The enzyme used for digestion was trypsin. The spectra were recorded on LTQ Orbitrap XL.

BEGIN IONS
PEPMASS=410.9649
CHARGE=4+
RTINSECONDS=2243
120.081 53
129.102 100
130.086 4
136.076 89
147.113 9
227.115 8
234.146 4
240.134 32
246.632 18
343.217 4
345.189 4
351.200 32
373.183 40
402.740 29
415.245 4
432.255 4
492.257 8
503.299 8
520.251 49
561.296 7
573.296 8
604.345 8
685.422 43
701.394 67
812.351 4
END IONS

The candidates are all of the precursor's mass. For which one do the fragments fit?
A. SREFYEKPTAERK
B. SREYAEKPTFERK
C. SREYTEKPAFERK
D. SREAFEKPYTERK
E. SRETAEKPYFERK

A fits best. b and y ions matched: 11 for A, 3 for B, 3 for C, 3 for D and 3 for E.

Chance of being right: 99%
Peak assignments: 129.102 y1-H2O; 136.076 imm Y; 701.394 y6; 120.081 imm F; 520.251 b4; 373.183 b3; 351.200 y6 2+; 147.113 y1; 604.345 y5; 503.299 y4; 492.257 a4; 227.115 b2-NH3; 561.296 y9 2+; 812.351 b6; 415.245 y7 2+; 130.086 y1-NH3; 345.189 a3; 432.255 y3